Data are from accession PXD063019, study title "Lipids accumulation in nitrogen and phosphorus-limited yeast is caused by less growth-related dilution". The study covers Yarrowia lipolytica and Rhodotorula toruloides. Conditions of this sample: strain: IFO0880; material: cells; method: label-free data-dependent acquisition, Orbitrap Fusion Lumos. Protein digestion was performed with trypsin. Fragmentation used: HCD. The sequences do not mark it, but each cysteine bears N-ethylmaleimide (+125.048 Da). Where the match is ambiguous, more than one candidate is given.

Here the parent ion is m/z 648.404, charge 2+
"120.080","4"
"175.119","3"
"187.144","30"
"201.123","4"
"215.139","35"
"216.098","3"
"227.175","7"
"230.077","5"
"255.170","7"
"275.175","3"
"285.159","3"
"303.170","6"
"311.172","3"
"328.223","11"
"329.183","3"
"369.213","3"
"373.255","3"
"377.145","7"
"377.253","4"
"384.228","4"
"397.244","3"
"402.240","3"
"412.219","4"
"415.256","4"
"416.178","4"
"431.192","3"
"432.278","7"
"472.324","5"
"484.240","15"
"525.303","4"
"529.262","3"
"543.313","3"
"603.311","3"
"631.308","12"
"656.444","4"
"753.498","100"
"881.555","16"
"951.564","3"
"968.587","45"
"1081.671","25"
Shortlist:
1. TLLSQPAIVVVR (0.99)
Elemental formula: C59H106N16O16
Share of listed intensity explained: 77%
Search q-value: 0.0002
Measured neutral mass: 1294.793 Da
Order not fixed by the main ion series: T1-L2, A7-I8
Peak identities: y1 at 175.12, y3 at 373.26, y4 at 472.32, y6 at 656.44, y7 at 753.50, y7(2+) at 377.25, y8 at 881.56, y9 at 968.59, y10 at 1081.67, b2 at 215.14, b3 at 328.22, b4 at 415.26, b5 at 543.31, y9-NH3 at 951.56, b4-H2O at 397.24, b5-H2O at 525.30, a2 at 187.14, internal LS at 201.12, internal SQ at 216.10, internal LL at 227.18, internal LSQ-H2O at 311.17, internal LSQ at 329.18